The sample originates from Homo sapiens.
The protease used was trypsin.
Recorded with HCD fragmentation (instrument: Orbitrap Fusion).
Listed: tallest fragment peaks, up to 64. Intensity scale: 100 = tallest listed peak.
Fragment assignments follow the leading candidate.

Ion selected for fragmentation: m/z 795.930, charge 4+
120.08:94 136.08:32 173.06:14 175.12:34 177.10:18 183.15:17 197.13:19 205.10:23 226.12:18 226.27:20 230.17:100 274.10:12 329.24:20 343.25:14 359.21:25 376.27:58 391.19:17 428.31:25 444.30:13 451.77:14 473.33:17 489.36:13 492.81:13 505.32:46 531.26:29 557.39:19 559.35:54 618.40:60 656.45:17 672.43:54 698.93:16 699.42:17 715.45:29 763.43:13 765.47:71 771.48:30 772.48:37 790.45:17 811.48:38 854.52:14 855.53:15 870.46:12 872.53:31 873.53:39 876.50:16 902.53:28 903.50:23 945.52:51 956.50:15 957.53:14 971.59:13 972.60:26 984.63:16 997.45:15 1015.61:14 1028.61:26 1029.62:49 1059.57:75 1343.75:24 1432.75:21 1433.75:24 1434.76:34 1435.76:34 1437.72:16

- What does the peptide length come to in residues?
  The peptide has 24 residues.

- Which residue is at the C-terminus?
  The residue is lysine (K).

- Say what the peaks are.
  cleaved tag at 230.17, Imm-F at 120.08, b8 at 1059.57, y4 at 765.47, y3 at 618.40, y1 at 376.27, b3 at 559.35, b4 at 672.43, b7 at 945.52, y2 at 505.32, y5 at 902.53, b2 at 428.31, y9 at 1343.75, b1 at 329.24, y11++ at 790.45, y14++ at 956.50, y5++ at 451.77, int. GD at 173.06, y6 at 1015.61, y12++ at 870.46, int. TGD at 274.10

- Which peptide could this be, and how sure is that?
  * (tmt)-VVMITGDNPLTAC(cam)HVAQELHFIEK(tmt) (firm)